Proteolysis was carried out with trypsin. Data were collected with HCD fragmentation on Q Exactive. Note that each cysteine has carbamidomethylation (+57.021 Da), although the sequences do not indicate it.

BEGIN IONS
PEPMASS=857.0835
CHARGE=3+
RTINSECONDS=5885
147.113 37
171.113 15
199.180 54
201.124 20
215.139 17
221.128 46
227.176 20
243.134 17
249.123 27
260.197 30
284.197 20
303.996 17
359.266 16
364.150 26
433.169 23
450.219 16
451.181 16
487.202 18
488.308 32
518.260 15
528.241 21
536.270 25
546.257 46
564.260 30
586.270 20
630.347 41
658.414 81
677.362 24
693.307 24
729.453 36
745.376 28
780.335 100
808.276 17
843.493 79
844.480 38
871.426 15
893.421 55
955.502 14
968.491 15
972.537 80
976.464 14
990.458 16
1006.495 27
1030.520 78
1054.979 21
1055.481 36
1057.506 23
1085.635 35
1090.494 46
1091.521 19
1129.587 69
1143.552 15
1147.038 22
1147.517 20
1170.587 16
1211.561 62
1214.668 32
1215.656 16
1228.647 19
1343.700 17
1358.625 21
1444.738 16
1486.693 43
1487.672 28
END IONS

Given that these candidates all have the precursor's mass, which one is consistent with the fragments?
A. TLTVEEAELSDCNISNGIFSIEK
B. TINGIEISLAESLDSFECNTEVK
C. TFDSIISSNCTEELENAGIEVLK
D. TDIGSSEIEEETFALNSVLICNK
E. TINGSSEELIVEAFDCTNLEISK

Option C. b and y ions matched to peaks: 2 for A, 3 for B, 16 for C, 1 for D and 2 for E.

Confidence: firm, 99%
Peak identities:
y1 147.113
y2 260.197
y3 359.266
y4 488.308
y6 658.414
y7 729.453
y8 843.493
y9 972.537
y10 1085.635
y11 1214.668
y12 1343.700
y13 1444.738
b2 249.123
b3 364.150
b4 451.181
b5 564.260
y9-NH3 955.502
b4-H2O 433.169
b5-H2O 546.257
a2 221.128
a5 536.270
Likely also present: EEDLVVWVDPLDGTK, 2+, precursor 857.93. Ions: b4 487.202, b5 586.270, y6 630.347, y7 745.376, y9 1030.520, y10 1129.587